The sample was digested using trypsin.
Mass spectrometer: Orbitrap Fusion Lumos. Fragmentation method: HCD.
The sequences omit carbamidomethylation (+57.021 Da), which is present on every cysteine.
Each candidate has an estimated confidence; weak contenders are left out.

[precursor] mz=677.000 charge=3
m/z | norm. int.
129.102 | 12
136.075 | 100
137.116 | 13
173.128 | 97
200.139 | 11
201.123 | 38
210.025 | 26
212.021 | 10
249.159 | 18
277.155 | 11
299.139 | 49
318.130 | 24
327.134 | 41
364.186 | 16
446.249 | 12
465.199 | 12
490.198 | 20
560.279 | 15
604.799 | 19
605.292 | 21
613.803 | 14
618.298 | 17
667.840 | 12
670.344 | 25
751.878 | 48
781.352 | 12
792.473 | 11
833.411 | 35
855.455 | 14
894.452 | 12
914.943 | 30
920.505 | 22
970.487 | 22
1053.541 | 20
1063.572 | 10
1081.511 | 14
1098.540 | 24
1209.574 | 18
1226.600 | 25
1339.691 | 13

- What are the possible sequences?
  SLYYYIQQDTK(+8.01)GDYQK(+8.01), high, 99%

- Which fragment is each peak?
  y3 +YQK(+8.01): 446.249
y5 +GD: 618.298
y7 +TK(+8.01): 855.455
y8 +D: 970.487
y9 +Q: 1098.540
y10 +Q: 1226.600
y10++: 613.803
y11 +I: 1339.691
y11++: 670.344
y12++ +Y: 751.878
y13++ +Y: 833.411
y14++ +Y: 914.943
b2 +SL: 201.123
b3 +Y: 364.186
y1-H2O: 137.116
y9-NH3: 1081.511
y10-NH3: 1209.574
y10-H2O++: 604.799
y10-NH3++: 605.292
a2: 173.128
internal LY-CO: 249.159
internal LY: 277.155
internal YY-CO: 299.139
internal YY: 327.134
internal YYY: 490.198
imm(Y): 136.075

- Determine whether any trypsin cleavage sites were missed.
  The peptide contains none.